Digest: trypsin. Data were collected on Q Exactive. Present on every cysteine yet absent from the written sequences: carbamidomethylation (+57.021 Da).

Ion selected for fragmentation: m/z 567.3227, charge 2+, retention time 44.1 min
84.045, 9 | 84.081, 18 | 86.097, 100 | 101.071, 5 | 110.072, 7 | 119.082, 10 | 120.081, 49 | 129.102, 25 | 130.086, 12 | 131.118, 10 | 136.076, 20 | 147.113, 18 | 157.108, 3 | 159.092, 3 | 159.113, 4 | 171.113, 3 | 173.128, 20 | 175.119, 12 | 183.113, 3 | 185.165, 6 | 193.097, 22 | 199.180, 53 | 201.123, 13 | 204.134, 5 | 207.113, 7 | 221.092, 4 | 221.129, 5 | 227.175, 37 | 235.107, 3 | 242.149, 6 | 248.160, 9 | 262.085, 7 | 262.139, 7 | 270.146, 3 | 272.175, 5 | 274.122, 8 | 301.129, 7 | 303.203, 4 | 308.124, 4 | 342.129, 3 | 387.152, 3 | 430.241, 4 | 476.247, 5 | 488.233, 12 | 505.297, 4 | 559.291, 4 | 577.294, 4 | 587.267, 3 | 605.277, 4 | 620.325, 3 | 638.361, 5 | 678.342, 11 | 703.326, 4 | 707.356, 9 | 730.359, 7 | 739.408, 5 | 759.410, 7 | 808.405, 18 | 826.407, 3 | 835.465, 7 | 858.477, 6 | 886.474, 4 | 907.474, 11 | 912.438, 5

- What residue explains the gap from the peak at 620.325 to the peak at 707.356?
  The gap equals 87.031 and corresponds to serine (S), which has a residue mass of 87.032.

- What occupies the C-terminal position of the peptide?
  That is lysine (K).

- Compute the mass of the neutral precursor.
  M = (m/z − 1.00728) × 2 = 1132.631 Da.

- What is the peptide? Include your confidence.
  LLVTSDTTVGK [0.99]

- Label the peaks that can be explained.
  147.113 y1, 204.134 y2, 303.203 y3, 505.297 y5, 620.325 y6, 707.356 y7, 808.405 y8, 907.474 y9, 227.175 b2, 129.102 y1-18, 130.086 y1-17, 199.180 a2, 84.081 imm K-17, 86.097 imm L/I

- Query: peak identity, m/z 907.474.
  m/z 907.474 is y9: the last 9 residues (VTSDTTVGK), charge 1+.

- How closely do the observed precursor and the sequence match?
  The error is -2.7 ppm relative to the theoretical m/z of 567.3243.